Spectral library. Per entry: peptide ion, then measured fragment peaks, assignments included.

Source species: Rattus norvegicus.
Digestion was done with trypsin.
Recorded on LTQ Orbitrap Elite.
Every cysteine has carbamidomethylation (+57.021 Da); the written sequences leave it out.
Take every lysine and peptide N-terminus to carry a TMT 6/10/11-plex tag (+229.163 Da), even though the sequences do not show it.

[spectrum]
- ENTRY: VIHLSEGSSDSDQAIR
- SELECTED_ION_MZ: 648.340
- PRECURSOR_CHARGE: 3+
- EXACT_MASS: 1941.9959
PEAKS
(110.07,83) Imm-H
(136.08,5)
(158.09,4) y1-NH3
(175.12,25) y1
(230.17,32) tag ion
(248.18,4)
(251.15,4) internal IH
(276.20,16)
(290.19,59) b3^2+
(301.24,8) a1
(329.24,26) b1
(332.74,4)
(346.74,9) b4^2+
(359.24,6) y3
(376.28,14)
(381.25,18) b5-H2O^2+
(390.25,19) b5^2+
(414.33,7) a2
(441.32,4)
(442.32,100) b2
(454.77,7) b6^2+
(483.28,8) b7^2+
(487.30,30) y4
(492.22,4)
(534.35,4)
(551.39,15) a3
(579.38,66) b3
(689.36,24) y6
(692.47,6) b4
(763.90,4)
(804.38,10) y7
(891.42,18) y8
(978.45,12) y9
(1035.47,29) y10
(1146.50,6) y11-H2O
(1164.51,14) y11
(1233.53,5) y12-H2O
(1234.53,5) y12-H2O isotope
(1251.54,28) y12
(1364.63,5) y13
Estimated confidence: 0.99

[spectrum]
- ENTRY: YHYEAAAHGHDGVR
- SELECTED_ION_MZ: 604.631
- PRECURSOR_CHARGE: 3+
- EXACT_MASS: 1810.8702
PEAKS
(101.61,7)
(102.14,7)
(110.07,100) Imm-H
(136.08,34) Imm-Y
(146.88,7)
(167.09,7)
(175.12,23) y1
(230.17,28) tag ion
(251.65,13)
(279.56,8)
(331.21,34) y3
(376.28,21)
(388.72,23)
(389.19,17) y7^2+
(393.23,15) b1
(411.70,31) b4^2+
(429.09,14)
(447.22,31) b5^2+
(473.33,12)
(516.61,10)
(530.29,43) b2
(551.33,10)
(565.34,12)
(570.39,18)
(571.68,16)
(578.34,9)
(640.32,42) y6
(667.44,14)
(777.38,13) y7
(893.45,14) b5
(913.47,9)
(936.49,9)
(964.49,18) b6
(1035.52,10) b7
Estimated confidence: 0.99

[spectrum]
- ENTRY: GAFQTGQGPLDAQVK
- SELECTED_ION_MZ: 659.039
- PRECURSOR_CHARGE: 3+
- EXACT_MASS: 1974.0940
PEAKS
(101.07,10) Imm-Q
(110.07,26)
(136.08,12)
(155.08,13) internal GP
(175.12,28)
(183.15,12)
(230.17,100) tag ion
(248.18,15)
(315.26,13)
(326.17,14) internal PLD
(331.22,9)
(343.25,18)
(344.21,14)
(358.23,18) b2
(358.70,9)
(376.28,81) y1
(383.20,9) internal GPLD
(475.34,38) y2
(505.29,14) b3
(554.35,10)
(559.33,22)
(586.38,10)
(603.40,22) y3
(626.38,11)
(627.92,11)
(633.36,31) b4
(650.87,10)
(674.44,21) y4
(687.46,12)
(734.40,13) b5
(748.46,10)
(789.47,20) y5
(791.42,14) b6
(891.50,10)
(919.48,25) b7
(974.56,12)
(976.52,18)
(1160.65,15)
(1161.73,12)
(1162.66,15)
Estimated confidence: 0.99

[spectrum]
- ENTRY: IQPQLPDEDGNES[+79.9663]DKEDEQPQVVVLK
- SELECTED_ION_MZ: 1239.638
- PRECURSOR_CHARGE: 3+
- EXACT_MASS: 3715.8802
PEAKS
(176.16,6)
(226.12,20) internal QP
(230.17,74) tag ion
(315.26,24) a1
(325.19,9) internal PQV
(337.15,12)
(339.20,7) internal PQL
(343.25,50) b1
(376.28,43) y1
(424.26,8) internal PQVV
(443.32,12) a2
(470.31,5)
(471.31,100) b2
(489.36,38) y2
(588.43,32) y3
(668.43,6) a4
(687.50,25) y4
(696.43,32) b4
(781.51,14) a5
(786.57,12) y5
(809.51,48) b5
(935.56,19) y12^2+
(1011.68,48) y7
(1021.59,11) b7
(1028.08,6)
(1139.74,8) y8
(1176.08,8) b17-H3PO4^2+
(1177.64,17) y17-H3PO4^2+
(1201.31,17)
(1206.98,49) precursor-H3PO4^3+
(1212.98,8)
(1265.66,20) b9
(1268.78,10) y9
(1300.17,6)
(1304.63,11) b19-H3PO4^2+
(1397.21,6)
(1405.71,13) y21-H3PO4^2+
(1565.79,5)
(1574.81,13) y24-H3PO4^2+
(1731.40,7)
Estimated confidence: 0.99

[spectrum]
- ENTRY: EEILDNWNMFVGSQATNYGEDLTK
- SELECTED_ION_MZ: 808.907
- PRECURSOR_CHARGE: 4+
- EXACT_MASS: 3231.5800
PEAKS
(101.07,21) Imm-Q
(104.05,16) Imm-M
(110.07,19)
(120.08,34) Imm-F
(136.08,37) Imm-Y
(159.09,100) Imm-W
(175.12,11)
(216.10,16) internal SQ
(230.17,30) tag ion
(284.10,10)
(301.13,14) internal NW
(376.28,52) y1
(390.20,10)
(459.31,18) y2-H2O
(477.32,55) y2
(488.26,22) b2
(542.78,12)
(565.29,12)
(572.40,10) y3-H2O
(590.41,20) y3
(601.34,48) b3
(613.80,18)
(687.83,22)
(705.43,22) y4
(714.42,35) b4
(755.42,12)
(779.39,24)
(829.45,56) b5
(865.42,18)
(873.49,21) y6-H2O
(874.50,10)
(891.50,40) y6
(943.49,84) b6
(965.51,18)
(1036.56,11) y7-H2O
(1054.57,13) y7
(1129.59,10)
(1134.55,19)
(1243.61,13) b8
(1290.64,20)
Estimated confidence: 0.99

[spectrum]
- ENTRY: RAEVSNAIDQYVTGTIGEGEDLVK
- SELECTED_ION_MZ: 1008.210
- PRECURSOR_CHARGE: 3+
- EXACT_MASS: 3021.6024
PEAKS
(101.07,14) Imm-Q
(110.07,14)
(120.08,70)
(136.08,32) Imm-Y
(230.17,71) tag ion
(244.09,13) internal DQ
(248.18,16)
(281.11,26)
(359.21,12)
(376.28,75) y1
(465.27,12)
(475.34,37) y2
(479.27,29) b7^2+
(535.81,15) b8^2+
(588.43,37) y3
(593.33,100) b9^2+
(601.84,18)
(643.36,30)
(657.35,97) b10^2+
(703.45,22) y4
(713.00,13)
(713.33,27)
(724.89,23)
(738.89,49) b11^2+
(776.02,12)
(788.42,26) b12^2+
(815.71,15)
(825.05,15)
(844.05,28)
(889.52,37) y6
(957.53,12) b7
(1070.62,12) b8
(1075.58,63) y8
(1185.64,40) b9
(1188.67,16) y9
(1266.08,12)
(1313.70,22) b10
(1346.73,16) y11
(1447.78,27) y12
(1547.85,16)
Estimated confidence: 0.99